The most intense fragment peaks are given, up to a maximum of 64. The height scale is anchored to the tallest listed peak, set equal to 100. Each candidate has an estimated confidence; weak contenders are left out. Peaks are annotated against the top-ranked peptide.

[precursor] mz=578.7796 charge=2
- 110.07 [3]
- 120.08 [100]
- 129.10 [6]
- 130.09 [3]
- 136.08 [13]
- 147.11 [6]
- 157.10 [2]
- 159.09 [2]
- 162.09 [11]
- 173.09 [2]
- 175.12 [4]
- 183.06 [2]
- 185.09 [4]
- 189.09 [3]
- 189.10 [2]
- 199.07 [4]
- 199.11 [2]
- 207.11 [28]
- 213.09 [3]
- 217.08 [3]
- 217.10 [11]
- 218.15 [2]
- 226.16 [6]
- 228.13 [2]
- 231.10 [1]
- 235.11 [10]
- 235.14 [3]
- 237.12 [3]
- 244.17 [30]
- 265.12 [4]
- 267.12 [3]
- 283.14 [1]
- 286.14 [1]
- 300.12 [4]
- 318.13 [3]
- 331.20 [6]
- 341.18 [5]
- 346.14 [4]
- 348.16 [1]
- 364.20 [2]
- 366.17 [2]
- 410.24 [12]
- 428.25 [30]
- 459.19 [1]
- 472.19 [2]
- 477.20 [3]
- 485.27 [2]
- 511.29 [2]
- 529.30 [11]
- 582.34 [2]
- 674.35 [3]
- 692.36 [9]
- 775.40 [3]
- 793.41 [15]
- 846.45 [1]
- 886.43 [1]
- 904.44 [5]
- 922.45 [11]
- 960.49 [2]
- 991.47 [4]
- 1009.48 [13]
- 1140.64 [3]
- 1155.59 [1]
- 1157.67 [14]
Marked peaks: 147.11: y1 +K, 244.17: y2 +P, 331.20: y3 +S, 428.25: y4 +P, 529.30: y5 +T, 692.36: y6 +Y, 793.41: y7 +T, 922.45: y8 +E, 1009.48: y9 +S, 235.11: b2 +FS, 129.10: y1-H2O, 130.09: y1-NH3, 226.16: y2-H2O, 410.24: y4-H2O, 511.29: y5-H2O, 674.35: y6-H2O, 775.40: y7-H2O, 904.44: y8-H2O, 991.47: y9-H2O, 217.10: b2-H2O, 346.14: b3-H2O, 207.11: a2, 157.10: PS-CO internal, 185.09: PS internal, 189.09: SE-CO internal, 199.07: SE-H2O internal, 199.11: TP internal, 213.09: ET-H2O internal, 217.08: SE internal, 231.10: ET internal, 237.12: TY-CO internal, 265.12: TY internal, 286.14: TPS internal, 300.12: SET-H2O internal, 318.13: SET internal, 348.16: TYT-H2O internal, 366.17: TYT internal, 120.08: imm(F), 136.08: imm(Y)
Leading candidate: FSETYTPSPK 99%
Calculated mass: 1155.5448 Da
Precursor error: -0.1 ppm
Backbone bonds with an ion: 9 of 9
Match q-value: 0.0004
Precursor neutral mass: 1155.545 Da
Stretches of unproven order: none

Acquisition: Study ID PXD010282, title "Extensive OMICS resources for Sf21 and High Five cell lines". Species listed for the study: Spodoptera frugiperda and Trichoplusia ni. Sample details: strain: Sf21; material: cells; extract: tryptic peptides, high pH reversed-phase prefractionated; method: MaxQuant Andromeda peak list, HCD FTMS. The enzyme used for digestion was trypsin. Multiply charged fragments may be listed at their singly charged m/z, since the data were charge-deconvoluted.